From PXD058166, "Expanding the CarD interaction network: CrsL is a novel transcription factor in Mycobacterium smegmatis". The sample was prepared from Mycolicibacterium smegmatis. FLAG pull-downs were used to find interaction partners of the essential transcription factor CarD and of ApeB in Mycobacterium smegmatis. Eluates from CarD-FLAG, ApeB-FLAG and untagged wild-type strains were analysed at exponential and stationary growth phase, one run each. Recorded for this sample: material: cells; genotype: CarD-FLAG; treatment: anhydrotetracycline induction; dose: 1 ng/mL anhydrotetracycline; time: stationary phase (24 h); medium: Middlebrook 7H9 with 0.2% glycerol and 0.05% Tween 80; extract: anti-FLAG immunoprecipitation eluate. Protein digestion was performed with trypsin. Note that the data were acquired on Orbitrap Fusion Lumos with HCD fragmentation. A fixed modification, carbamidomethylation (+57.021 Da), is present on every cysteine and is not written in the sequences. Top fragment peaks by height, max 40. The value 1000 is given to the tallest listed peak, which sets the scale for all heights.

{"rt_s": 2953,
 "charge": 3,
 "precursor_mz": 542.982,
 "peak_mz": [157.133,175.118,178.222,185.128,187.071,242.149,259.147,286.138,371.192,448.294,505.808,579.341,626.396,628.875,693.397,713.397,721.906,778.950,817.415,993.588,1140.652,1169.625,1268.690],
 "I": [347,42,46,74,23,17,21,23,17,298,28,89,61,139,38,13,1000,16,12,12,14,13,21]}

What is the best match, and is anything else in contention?
AIGEVFDLRPAAIVR 0.99

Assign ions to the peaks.
157.133 = a2; 175.118 = y1; 185.128 = b2; 187.071 = internal GE; 242.149 = b3; 286.138 = internal GEV; 371.192 = b4; 448.294 = y8²⁺; 505.808 = y9²⁺; 579.341 = y10²⁺; 626.396 = y6; 628.875 = y11²⁺; 693.397 = y12²⁺; 713.397 = y13-NH3²⁺; 721.906 = y13²⁺; 993.588 = y9-NH3; 1140.652 = y10-NH3; 1169.625 = b11